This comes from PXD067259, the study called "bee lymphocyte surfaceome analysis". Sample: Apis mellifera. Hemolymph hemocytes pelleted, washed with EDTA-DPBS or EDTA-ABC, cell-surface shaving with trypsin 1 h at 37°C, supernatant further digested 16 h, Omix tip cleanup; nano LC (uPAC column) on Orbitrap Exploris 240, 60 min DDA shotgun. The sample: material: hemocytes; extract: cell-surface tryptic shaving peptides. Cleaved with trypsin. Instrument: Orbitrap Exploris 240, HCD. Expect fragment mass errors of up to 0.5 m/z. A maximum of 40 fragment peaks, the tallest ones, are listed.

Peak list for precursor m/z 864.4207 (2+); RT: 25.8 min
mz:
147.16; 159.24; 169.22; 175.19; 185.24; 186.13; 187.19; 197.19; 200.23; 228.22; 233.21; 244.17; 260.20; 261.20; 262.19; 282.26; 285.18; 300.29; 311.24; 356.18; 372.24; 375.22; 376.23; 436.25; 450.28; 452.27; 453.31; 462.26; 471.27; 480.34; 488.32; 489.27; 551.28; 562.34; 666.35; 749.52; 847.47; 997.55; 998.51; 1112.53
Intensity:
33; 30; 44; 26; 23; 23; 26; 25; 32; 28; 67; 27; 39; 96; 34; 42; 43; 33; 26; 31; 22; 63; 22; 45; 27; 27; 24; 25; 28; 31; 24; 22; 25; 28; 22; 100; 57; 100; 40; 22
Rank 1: EGGVHLSNTAWSNDIK (prob. 90%)
Modified residues: none
Formula: C74H114N22O26
Monoisotopic mass: 1726.8275 Da
Precursor mass error: -0.4 ppm
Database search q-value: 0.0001
Protein match: Protein spinster isoform X1 (413089, A0A7M7RAE2)
Organism: Apis mellifera
Precursor neutral mass: 1726.827 Da
Identified fragments: y1 147.16; y2 260.20; y3 375.22; y4 489.27; b2 187.19; b3 244.17; b5 480.34; y4-H2O 471.27; b5-H2O 462.26; a5 452.27; y3 13C 376.23